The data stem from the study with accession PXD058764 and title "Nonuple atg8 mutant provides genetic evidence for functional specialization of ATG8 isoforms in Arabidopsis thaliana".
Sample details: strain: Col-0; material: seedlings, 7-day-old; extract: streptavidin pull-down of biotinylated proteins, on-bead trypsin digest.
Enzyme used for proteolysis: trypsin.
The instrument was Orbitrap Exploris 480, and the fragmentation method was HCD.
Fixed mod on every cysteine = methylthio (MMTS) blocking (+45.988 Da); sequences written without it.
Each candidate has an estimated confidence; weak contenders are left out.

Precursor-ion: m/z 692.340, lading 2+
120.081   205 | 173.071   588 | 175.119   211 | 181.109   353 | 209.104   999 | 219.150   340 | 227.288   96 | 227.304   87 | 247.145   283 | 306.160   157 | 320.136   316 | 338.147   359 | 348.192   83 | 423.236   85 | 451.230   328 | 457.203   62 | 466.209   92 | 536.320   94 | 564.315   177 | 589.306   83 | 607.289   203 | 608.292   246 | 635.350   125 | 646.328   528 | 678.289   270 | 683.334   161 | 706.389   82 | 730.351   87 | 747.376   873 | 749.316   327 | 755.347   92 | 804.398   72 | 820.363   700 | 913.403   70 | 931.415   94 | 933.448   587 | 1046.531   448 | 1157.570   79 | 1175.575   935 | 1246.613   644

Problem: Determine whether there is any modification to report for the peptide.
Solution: None.

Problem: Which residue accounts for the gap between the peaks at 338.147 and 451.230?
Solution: That is a gap of 113.083, so it matches leucine or isoleucine (L/I) (residue mass 113.084).

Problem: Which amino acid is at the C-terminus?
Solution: Arginine [R].

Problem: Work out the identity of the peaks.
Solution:
175.119	y1+ +R
306.160	y2+ +M
678.289	y6+
820.363	y8+ +AA
933.448	y9+ +L
1046.531	y10+ +L
1175.575	y11+ +E
1246.613	y12+ +A
209.104	b2+ +HA
338.147	b3+ +E
451.230	b4+ +L
564.315	b5+ +L
635.350	b6+ +A
706.389	b7+ +A
1157.570	y11-H2O+
320.136	b3-H2O+
181.109	a2+
423.236	a4+
536.320	a5+
683.334	p-H2O++

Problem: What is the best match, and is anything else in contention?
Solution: HAELLAAGGEEMR [very strong, 99%]

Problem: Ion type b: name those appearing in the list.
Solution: b2, b3, b4, b5, b6 and b7.

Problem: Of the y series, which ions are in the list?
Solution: y1, y2, y6, y8, y9, y10, y11 and y12.

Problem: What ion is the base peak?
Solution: You are looking at b2+ at m/z 209.104, which corresponds to the first 2 residues (HA), charge 1+.

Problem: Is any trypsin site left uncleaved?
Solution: There are none.